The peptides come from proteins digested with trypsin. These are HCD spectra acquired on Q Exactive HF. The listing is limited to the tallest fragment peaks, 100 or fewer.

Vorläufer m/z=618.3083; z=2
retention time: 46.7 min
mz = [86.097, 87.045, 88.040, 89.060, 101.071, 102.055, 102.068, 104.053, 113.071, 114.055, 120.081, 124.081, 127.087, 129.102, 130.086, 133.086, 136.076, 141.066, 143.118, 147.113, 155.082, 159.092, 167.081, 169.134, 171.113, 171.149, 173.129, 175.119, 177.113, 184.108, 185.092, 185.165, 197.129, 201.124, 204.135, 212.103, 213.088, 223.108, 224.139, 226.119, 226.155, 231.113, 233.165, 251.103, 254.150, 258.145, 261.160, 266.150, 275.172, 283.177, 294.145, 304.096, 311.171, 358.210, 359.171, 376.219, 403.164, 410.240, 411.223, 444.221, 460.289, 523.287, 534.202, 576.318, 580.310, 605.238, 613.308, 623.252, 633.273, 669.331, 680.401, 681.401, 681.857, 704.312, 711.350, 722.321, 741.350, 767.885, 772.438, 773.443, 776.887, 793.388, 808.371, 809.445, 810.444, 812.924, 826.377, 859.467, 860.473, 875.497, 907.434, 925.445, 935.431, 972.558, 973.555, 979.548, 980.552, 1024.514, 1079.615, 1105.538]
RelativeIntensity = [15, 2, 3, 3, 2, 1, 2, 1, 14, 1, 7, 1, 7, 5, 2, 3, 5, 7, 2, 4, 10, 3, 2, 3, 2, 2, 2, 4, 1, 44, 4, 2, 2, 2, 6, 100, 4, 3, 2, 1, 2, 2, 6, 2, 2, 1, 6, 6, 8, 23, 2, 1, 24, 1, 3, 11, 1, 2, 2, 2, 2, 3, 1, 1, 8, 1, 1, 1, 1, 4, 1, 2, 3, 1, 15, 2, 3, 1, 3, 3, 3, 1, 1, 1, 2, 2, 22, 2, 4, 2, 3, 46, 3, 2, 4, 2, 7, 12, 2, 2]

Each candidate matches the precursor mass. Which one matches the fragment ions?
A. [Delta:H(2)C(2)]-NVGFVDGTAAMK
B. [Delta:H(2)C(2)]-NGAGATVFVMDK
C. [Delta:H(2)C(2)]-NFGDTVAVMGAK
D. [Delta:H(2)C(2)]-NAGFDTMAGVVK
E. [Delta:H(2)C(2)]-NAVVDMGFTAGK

Candidate E, [Delta:H(2)C(2)]-NAVVDMGFTAGK.

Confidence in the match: 0.85
Labelled peaks:
147.11: y1
204.14: y2
275.17: y3
376.22: y4
523.29: y5
580.31: y6
711.35: y7
826.38: y8
925.45: y9
1024.51: y10
141.07: b1
212.10: b2
311.17: b3
410.24: b4
129.10: y1-H2O
130.09: y1-NH3
258.15: y3-NH3
358.21: y4-H2O
808.37: y8-H2O
907.43: y9-H2O
294.15: b3-NH3
113.07: a1
184.11: a2
283.18: a3
143.12: internal AV-CO
171.11: internal AV
304.10: internal DMG
403.16: internal VDMG
88.04: imm D
104.05: imm M
120.08: imm F